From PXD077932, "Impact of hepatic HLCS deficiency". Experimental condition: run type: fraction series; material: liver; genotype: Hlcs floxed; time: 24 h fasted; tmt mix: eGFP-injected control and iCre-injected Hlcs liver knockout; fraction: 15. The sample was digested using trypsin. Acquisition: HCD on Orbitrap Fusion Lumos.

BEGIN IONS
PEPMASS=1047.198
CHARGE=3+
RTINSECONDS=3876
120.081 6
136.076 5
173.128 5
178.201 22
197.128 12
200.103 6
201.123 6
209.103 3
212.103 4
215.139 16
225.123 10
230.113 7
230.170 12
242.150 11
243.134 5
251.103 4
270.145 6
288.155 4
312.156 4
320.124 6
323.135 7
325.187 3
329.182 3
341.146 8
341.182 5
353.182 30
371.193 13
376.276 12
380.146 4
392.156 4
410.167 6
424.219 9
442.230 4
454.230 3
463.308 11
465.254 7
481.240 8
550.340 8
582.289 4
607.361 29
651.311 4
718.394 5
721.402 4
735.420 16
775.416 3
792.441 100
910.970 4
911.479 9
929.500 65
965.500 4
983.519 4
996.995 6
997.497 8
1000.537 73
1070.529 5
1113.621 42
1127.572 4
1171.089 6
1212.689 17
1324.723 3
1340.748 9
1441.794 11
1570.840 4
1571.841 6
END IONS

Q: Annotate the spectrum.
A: 376.276 [y1 +K[TMT6plex]], 463.308 [y2 +S], 550.340 [y3 +S], 607.361 [y4 +G], 735.420 [y5 +Q], 792.441 [y6 +G], 929.500 [y7 +H], 465.254 [y7++], 1113.621 [y9 +IA], 1212.689 [y10 +V], 1340.748 [y11 +Q], 1441.794 [y12 +T], 721.402 [y12++], 1570.840 [y13 +E], 910.970 [y15++ +SY], 996.995 [y17++ +GD], 1070.529 [y18++ +F], 243.134 [b2 +EL], 371.193 [b3 +Q], 442.230 [b4 +A], 1000.537 [b10], 718.394 [y5-NH3], 775.416 [y6-NH3], 225.123 [b2-H2O], 353.182 [b3-H2O], 424.219 [b4-H2O], 481.240 [b5-H2O], 582.289 [b6-H2O], 215.139 [a2], 173.128 [SL-CO internal], 200.103 [QA internal], 201.123 [SL internal], 209.103 [AH internal], 212.103 [TQ-H2O internal], 230.113 [TQ internal], 242.150 [LQ internal], 251.103 [SY internal], 270.145 [SLS-H2O internal], 288.155 [SLS internal], 320.124 [FGD internal], 329.182 [TQV internal], 380.146 [SYE internal], 120.081 [F immonium], 136.076 [Y immonium], 230.170 [whole tag], 997.497 [y17++ isotope], 1571.841 [y13 isotope]

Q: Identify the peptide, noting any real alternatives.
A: {"ELQAGTSLSLFGDSYETQVIAHGQGSSK[TMT6plex]": "99%"}

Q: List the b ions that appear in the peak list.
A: b2, b3, b4 and b10.